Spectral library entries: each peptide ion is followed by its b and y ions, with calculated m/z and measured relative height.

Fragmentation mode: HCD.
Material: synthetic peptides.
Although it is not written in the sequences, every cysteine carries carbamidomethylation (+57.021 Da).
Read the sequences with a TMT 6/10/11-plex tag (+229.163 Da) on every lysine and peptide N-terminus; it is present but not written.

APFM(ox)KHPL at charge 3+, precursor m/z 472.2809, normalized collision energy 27
229.155 100.00 y2
301.207 7.00 b1
362.239 1.00 y4++
366.214 4.00 y3
398.260 1.00 b2
525.315 24.00 b5++
545.328 4.00 b3
557.818 2.00 y7++
593.844 85.99 b6++

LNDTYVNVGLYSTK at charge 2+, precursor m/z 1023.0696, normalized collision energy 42
343.254 36.01 b1
376.276 39.99 y1
457.297 23.00 b2
477.323 22.00 y2
564.355 29.00 y3
572.324 100.00 b3
673.372 37.99 b4
727.419 15.00 y4
836.435 34.01 b5
840.503 4.00 y5
897.524 12.00 y6
935.504 15.00 b6
996.593 3.00 y7
1049.547 15.00 b7
1110.636 4.00 y8
1148.615 3.00 b8
1205.636 3.00 b9
1209.704 1.00 y9
1318.720 1.00 b10

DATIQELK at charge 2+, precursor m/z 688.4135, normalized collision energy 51
345.197 100.00 b1
376.276 20.00 y1
416.234 56.98 b2
489.360 8.00 y2
517.282 54.00 b3
618.402 2.00 y3
630.366 11.00 b4
746.461 1.00 y4
758.425 7.00 b5
887.467 1.00 b6

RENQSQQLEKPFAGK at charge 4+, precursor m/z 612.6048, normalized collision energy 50
193.639 15.00 b1++
258.161 13.00 b2++
315.182 23.00 b3++
369.243 39.99 y6+++
376.276 47.00 y1
379.211 17.00 b4++
386.271 33.01 b1
422.727 22.00 b5++
433.297 83.98 y2
486.757 47.00 b6++
504.334 100.00 y3
515.314 26.00 b2
550.786 47.00 b7++
553.360 9.00 y6++
567.321 8.00 b10+++
607.328 7.00 b8++
617.882 3.00 y7++
629.357 40.99 b3
651.403 52.98 y4
671.849 6.00 b9++
674.424 3.00 y8++
748.456 99.02 y5
757.415 16.00 b4
844.447 22.00 b5
972.506 36.01 b6
1100.565 16.00 b7
1213.649 4.00 b8
1342.691 17.00 b9

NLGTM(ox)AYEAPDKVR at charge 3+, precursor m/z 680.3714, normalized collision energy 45
175.119 71.00 y1
274.187 10.00 y2
316.226 93.99 y3++
344.213 100.00 b1
373.740 3.00 y4++
422.266 21.00 y5++
457.297 36.01 b2
457.785 37.01 y6++
514.319 45.00 b3
522.306 5.00 y7++
603.838 10.00 y8++
615.366 56.98 b4
631.445 37.01 y3
639.356 10.00 y9++
746.472 8.00 y4
762.402 13.00 b5
763.398 3.00 y11++
833.439 10.00 b6
843.525 50.00 y5
914.562 37.99 y6
1043.605 25.00 y7
1125.545 2.00 b8
1206.668 15.00 y8
1277.705 11.00 y9

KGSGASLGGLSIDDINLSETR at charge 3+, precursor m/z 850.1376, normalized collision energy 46
175.119 48.00 y1
276.167 58.01 y2
294.218 5.00 b1++
322.728 5.00 b2++
366.244 15.00 b3++
394.755 39.99 b4++
405.209 8.00 y3
430.274 58.01 b5++
473.790 100.00 b6++
492.241 16.00 y4
530.332 29.00 b7++
558.843 64.01 b8++
587.353 64.99 b9++
587.428 10.00 b1
588.299 2.00 y10++
605.325 13.00 y5
643.895 11.00 b10++
687.411 9.00 b11++
719.368 16.00 y6
731.482 5.00 b3
788.503 13.00 b4
801.467 2.00 b13++
832.452 42.99 y7
858.980 3.00 b14++
859.540 17.00 b5
946.572 17.00 b6
947.479 22.00 y8
1059.656 4.00 b7
1062.506 12.00 y9
1116.678 6.00 b8
1173.699 10.00 b9
1175.590 4.00 y10
1262.622 7.00 y11
1489.749 2.00 y14

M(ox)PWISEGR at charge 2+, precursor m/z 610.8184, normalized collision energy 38
175.119 66.02 y1
232.140 100.00 y2
377.206 29.00 b1
422.719 5.00 y7++
448.215 17.00 y4
561.299 12.00 y5
660.338 8.00 b3
747.378 8.00 y6
773.422 6.00 b4
844.431 97.02 y7
989.496 5.00 b6
1046.518 5.00 b7

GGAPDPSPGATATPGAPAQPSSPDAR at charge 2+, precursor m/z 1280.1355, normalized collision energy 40
175.119 7.00 y1
246.156 41.99 y2
287.192 6.00 b1
344.213 17.00 b2
415.250 36.01 b3
458.236 5.00 y4
512.303 3.00 b4
545.268 3.00 y5
627.330 100.00 b5
632.300 1.00 y6
724.383 3.00 b6
729.353 17.00 y7
811.415 10.00 b7
857.411 2.00 y8
908.468 2.00 b8
928.448 1.00 y9
965.489 2.00 b9
1025.501 16.00 y10
1036.526 3.00 b10
1096.538 3.00 y11
1137.574 3.00 b11
1153.560 3.00 y12
1208.611 4.00 b12
1250.612 26.00 y13
1309.659 4.00 b13
1351.660 4.00 y14
1422.697 4.00 y15
1523.745 4.00 y16
1534.770 2.00 b16
1594.782 1.00 y17
1651.803 2.00 y18
1748.856 7.00 y19
1932.941 18.01 y21

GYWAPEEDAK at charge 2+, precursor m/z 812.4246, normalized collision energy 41
287.192 62.99 b1
376.276 27.00 y1
447.313 66.02 y2
450.255 100.00 b2
562.340 13.00 y3
636.334 62.99 b3
691.382 11.00 y4
707.371 33.01 b4
820.425 5.00 y5
917.478 34.01 y6
933.467 3.00 b6
988.515 8.00 y7
1062.509 2.00 b7
1174.594 2.00 y8
1177.536 5.00 b8

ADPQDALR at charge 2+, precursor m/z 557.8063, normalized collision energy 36
175.119 23.00 y1
288.203 2.00 y2
301.207 7.00 b1
359.240 37.01 y3
416.234 91.99 b2
474.267 2.00 y4
641.346 4.00 b4
699.378 100.00 y6
756.373 30.00 b5
814.405 3.00 y7
827.410 12.00 b6
940.494 5.00 b7